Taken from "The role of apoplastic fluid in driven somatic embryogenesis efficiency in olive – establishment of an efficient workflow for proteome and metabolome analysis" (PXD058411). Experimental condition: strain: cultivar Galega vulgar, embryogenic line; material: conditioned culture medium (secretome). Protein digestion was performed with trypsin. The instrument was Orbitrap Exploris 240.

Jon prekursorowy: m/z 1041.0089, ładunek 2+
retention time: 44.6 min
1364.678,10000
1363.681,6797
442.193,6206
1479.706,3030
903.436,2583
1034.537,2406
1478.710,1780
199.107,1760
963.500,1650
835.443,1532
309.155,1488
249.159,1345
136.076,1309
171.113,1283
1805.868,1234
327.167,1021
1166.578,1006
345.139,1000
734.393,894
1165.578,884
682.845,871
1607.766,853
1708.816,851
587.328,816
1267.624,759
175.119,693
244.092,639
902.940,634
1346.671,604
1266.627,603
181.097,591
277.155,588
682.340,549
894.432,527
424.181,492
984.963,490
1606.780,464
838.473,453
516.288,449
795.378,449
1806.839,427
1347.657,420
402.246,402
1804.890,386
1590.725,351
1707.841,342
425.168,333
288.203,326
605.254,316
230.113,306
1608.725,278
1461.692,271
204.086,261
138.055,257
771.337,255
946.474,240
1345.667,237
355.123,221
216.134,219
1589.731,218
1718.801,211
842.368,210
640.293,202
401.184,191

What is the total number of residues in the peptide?
Residues: 18.

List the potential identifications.
1. LYPTQDPTMAQTFANNLR, probability 99%

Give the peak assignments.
{"1364.678": "y12 isotope", "1363.681": "y12", "442.193": "internal PTQD", "1479.706": "y13 isotope", "1034.537": "y9", "1478.710": "y13", "199.107": "internal PT", "963.500": "y8", "835.443": "y7", "309.155": "internal PTQ-H2O", "249.159": "a2", "136.076": "imm Y", "171.113": "internal PT-CO", "327.167": "internal PTQ", "1166.578": "y10 isotope", "345.139": "internal TQD", "734.393": "y6", "1165.578": "y10", "682.845": "y12++ isotope", "587.328": "y5", "1267.624": "y11 isotope", "175.119": "y1", "244.092": "internal QD", "902.940": "y16++", "1266.627": "y11", "181.097": "internal PT-H2O", "277.155": "b2", "682.340": "y12++", "894.432": "y16-NH3++", "1606.780": "y14", "516.288": "y4", "795.378": "y14-NH3++", "402.246": "y3", "1590.725": "y14-NH3 isotope", "288.203": "y2", "230.113": "internal TQ", "1461.692": "y13-NH3", "946.474": "y8-NH3", "1345.667": "y12-H2O", "1589.731": "y14-NH3", "640.293": "internal PTQDPT", "401.184": "internal PTMA"}

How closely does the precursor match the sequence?
Error in ppm: -0.7 (calculated m/z 1041.0097).

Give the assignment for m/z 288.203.
m/z 288.203 is labelled y2, which refers to the last 2 residues (LR), charge 1+.

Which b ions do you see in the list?
b2.